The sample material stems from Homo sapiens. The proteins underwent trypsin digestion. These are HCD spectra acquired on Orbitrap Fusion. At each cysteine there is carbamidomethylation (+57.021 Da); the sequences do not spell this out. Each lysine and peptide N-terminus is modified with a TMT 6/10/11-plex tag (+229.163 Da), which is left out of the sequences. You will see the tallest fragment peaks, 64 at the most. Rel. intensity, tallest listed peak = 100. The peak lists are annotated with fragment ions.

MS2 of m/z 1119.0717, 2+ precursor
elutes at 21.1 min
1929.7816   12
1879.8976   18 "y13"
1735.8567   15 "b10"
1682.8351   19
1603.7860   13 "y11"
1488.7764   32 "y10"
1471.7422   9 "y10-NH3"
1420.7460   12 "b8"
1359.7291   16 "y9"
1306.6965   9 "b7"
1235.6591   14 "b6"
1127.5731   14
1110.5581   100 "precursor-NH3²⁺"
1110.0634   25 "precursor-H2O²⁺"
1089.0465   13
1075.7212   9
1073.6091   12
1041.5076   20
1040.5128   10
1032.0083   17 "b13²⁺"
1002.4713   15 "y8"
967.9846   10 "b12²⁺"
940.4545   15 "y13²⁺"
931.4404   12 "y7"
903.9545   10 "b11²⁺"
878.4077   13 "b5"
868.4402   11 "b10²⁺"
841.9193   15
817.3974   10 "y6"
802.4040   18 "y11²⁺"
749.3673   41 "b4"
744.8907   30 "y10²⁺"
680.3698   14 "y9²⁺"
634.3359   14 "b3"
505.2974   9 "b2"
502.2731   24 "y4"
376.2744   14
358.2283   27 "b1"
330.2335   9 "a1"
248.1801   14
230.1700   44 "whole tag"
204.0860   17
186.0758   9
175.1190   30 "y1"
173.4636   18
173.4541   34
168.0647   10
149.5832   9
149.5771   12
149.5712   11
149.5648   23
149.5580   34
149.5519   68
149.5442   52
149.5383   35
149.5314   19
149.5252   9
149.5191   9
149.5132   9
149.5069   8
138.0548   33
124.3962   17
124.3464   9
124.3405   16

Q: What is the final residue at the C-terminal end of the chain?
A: Arginine [R].

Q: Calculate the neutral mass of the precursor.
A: With 1.00728 as the proton mass, (m/z − 1.00728) × 2 = 2236.129 Da.

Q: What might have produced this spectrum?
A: QFEDEKANWEAQQR
Assignment confidence: 0.99
Alternative assignments: none in contention

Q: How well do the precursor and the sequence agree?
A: With a calculated m/z of 1119.0712, the error comes to +0.5 ppm.

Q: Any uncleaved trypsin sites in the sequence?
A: Count: 1. Location: after K6.